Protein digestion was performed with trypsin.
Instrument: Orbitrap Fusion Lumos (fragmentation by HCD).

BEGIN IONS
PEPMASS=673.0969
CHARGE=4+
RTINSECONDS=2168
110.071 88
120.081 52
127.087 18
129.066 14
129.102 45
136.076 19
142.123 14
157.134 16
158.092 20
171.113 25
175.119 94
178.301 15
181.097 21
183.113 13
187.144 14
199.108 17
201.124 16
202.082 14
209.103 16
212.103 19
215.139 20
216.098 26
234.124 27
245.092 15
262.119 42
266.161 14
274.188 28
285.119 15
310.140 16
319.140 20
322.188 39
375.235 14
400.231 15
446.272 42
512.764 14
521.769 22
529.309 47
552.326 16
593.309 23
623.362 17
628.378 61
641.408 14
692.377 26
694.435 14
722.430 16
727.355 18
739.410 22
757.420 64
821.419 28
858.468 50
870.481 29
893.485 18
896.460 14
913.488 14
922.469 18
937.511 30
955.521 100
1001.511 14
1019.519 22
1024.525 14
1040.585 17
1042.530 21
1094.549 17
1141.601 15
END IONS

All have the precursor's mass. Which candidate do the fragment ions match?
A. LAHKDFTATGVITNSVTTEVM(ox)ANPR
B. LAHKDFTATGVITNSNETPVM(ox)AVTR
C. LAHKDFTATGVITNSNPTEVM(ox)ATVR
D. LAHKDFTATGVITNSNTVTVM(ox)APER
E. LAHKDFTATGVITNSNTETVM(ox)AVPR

C, i.e. LAHKDFTATGVITNSNPTEVM(ox)ATVR.

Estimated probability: 0.99
Labelled peaks:
mz,ion
175.119,y1
274.188,y2
375.235,y3
446.272,y4
593.309,y5
692.377,y6
821.419,y7
922.469,y8
1019.519,y9
322.188,b3
1042.530,b10
521.769,b10 2+
1141.601,b11
158.092,y1-NH3
529.309,y5-CH4SO
628.378,y6-CH4SO
757.420,y7-CH4SO
858.468,y8-CH4SO
955.521,y9-CH4SO
1001.511,y9-H2O
1024.525,b10-H2O
512.764,b10-H2O 2+
157.134,a2
110.071,H immonium
120.081,F immonium